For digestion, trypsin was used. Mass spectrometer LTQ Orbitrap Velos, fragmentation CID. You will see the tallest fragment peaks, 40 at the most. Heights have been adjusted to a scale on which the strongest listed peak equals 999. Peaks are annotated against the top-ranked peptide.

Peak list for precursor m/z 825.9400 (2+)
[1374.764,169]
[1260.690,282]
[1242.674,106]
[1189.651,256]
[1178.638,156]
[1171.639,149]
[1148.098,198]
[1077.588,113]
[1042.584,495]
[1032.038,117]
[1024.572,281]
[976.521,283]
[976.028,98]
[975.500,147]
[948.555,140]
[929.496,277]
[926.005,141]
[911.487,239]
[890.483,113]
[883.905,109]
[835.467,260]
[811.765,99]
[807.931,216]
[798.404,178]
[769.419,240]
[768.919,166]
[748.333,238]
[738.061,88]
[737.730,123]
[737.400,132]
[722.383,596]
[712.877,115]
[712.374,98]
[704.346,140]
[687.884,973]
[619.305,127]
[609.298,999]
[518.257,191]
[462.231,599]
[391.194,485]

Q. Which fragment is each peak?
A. 391.194: y(3), 462.231: y(4), 609.298: y(5), 722.383: y(6), 835.467: y(7), 948.555: y(8), 1077.588: y(9), 1178.638: y(10), 1374.764: y(12), 687.884: y(12)++, 929.496: b(8), 1042.584: b(9), 1189.651: b(10), 1260.690: b(11), 798.404: b(7)-H2O, 911.487: b(8)-H2O, 1024.572: b(9)-H2O, 1171.639: b(10)-H2O, 1242.674: b(11)-H2O

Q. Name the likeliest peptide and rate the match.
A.
#1 EFPVTELLLFASER	very high, 99%